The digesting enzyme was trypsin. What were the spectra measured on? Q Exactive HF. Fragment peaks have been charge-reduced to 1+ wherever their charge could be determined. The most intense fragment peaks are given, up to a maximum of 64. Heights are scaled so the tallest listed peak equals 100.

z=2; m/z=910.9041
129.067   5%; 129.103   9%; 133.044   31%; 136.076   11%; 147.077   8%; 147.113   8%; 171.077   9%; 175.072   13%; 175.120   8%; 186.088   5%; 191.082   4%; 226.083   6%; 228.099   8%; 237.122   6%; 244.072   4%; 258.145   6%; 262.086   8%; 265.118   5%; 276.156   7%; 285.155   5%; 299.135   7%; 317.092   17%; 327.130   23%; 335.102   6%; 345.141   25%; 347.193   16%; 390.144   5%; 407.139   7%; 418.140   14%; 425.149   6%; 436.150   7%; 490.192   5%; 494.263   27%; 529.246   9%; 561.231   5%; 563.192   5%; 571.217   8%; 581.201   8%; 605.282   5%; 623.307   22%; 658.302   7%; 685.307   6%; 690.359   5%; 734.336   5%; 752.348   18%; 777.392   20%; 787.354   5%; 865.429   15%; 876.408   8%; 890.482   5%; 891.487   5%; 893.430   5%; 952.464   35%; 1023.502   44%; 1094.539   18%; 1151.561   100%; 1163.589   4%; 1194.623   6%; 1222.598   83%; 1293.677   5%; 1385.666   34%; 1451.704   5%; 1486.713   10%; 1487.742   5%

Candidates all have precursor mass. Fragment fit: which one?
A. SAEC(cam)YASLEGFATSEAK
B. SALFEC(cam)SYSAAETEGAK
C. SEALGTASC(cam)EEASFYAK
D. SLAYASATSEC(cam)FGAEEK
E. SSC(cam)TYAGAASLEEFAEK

Answer: E
The number of matched b and y ions is 2 for A, 1 for B, 1 for C, 2 for D and 17 for E.

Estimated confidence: firm
Assignments:
129.067: AG internal
129.103: y1-H2O
133.044: Imm-C(cam)
136.076: Imm-Y
147.077: a2
147.113: y1
175.072: b2
237.122: TY-CO internal
258.145: y2-H2O
262.086: C(cam)T internal
265.118: TY internal
276.156: y2
317.092: b3-H2O
335.102: b3
347.193: y3
407.139: C(cam)TY-H2O internal
418.140: b4-H2O
425.149: C(cam)TY internal
436.150: b4
494.263: y4
581.201: b5-H2O
623.307: y5
734.336: y6-H2O
752.348: y6
865.429: y7
952.464: y8
1023.502: y9
1094.539: y10
1151.561: y11
1222.598: y12
1385.666: y13
1486.713: y14